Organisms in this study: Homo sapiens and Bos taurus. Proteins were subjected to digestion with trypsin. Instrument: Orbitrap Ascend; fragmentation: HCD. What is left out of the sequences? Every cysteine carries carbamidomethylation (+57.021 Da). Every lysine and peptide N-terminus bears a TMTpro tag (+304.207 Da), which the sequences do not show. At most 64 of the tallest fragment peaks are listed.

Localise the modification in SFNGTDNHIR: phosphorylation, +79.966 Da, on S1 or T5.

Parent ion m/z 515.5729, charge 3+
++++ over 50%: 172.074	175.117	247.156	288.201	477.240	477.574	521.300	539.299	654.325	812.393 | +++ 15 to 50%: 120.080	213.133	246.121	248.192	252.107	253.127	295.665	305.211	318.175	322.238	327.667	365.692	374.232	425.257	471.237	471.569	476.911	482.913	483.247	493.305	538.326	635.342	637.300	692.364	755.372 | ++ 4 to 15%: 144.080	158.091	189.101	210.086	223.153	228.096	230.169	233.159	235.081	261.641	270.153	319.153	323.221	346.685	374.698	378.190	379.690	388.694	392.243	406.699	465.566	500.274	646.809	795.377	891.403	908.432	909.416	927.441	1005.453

Compatible with y6++ at 378.190, y6 at 755.372 and y7 at 812.393: S1. Not compatible: T5. S(+79.97)FNGTDNHIR, modified at S1.

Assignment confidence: 0.99
Peak annotations: F immonium at 120.080, y1-NH3 at 158.091, y1 at 175.117, y3++ at 213.133, internal NH at 252.107, y4-NH3++ at 261.641, y4++ at 270.153, y2 at 288.201, intact tag at 305.211, y5-NH3++ at 319.153, y5++ at 327.667, y6++ at 378.190, y7++ at 406.699, y3 at 425.257, p-H3PO4+++ at 482.913, b2-H3PO4 at 521.300, y4 at 539.299, b3-H3PO4 at 635.342, y5-NH3 at 637.300, y5 at 654.325, b4-H3PO4 at 692.364, y6 at 755.372, y7 at 812.393, b6-H3PO4 at 908.432, y8-NH3 at 909.416